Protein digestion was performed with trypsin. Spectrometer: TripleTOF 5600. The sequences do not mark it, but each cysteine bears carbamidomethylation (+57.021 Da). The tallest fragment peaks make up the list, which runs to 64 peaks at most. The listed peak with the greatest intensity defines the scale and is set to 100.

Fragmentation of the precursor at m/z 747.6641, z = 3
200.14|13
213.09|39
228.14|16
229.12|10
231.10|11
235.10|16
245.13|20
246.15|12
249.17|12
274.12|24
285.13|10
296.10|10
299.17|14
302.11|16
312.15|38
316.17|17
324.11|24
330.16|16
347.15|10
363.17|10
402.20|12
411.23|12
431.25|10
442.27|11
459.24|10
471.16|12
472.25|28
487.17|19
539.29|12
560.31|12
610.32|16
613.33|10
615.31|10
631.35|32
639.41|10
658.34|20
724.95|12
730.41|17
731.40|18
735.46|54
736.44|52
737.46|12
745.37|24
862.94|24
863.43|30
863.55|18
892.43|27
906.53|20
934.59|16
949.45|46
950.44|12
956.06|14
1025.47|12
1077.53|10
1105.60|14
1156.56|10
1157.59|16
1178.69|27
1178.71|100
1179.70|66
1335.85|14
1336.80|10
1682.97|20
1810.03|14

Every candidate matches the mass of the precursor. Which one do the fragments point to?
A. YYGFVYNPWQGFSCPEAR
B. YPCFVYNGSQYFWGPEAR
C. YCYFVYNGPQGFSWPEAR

Which one? C, YCYFVYNGPQGFSWPEAR. Matched b and y ions: 2 for A, 3 for B and 9 for C.

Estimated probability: 99%
Explained peaks: {"y8+": 949.45, "y4+": 472.25, "y7+": 892.43, "y6+": 745.37, "b2+": 324.11, "y5+": 658.34, "b3+": 487.17, "y2+": 246.15, "y16-H2O++": 950.44, "y9+": 1077.53, "a2+": 296.10, "y10-H2O+": 1156.56}